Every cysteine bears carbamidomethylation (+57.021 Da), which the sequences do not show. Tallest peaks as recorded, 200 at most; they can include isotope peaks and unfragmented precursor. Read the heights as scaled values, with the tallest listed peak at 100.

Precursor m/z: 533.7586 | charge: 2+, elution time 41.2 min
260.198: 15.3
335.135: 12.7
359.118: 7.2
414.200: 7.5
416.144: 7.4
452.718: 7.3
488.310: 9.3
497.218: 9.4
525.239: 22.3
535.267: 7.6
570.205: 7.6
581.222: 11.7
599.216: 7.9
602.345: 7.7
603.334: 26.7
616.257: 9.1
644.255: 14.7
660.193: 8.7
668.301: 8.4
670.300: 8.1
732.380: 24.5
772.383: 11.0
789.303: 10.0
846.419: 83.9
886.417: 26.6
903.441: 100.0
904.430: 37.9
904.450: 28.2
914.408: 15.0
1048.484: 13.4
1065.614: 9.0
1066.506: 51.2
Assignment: YGNEDDIIK (confidence 99%)
Monoisotopic mass: 1065.4979 Da
Bond coverage: 6 of 8
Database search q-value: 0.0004
Peaks accounted for: 260.198 -> y(2) | 335.135 -> b(3) | 359.118 -> int NED | 416.144 -> int GNED | 488.310 -> y(4) | 525.239 -> p-NH3^2 | 603.334 -> y(5) | 732.380 -> y(6) | 789.303 -> b(7)-H2O | 846.419 -> y(7) | 886.417 -> y(8)-NH3 | 903.441 -> y(8) | 904.450 -> y(8) iso1 | 1066.506 -> p

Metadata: Digested with trypsin. Acquisition instrument: timsTOF HT.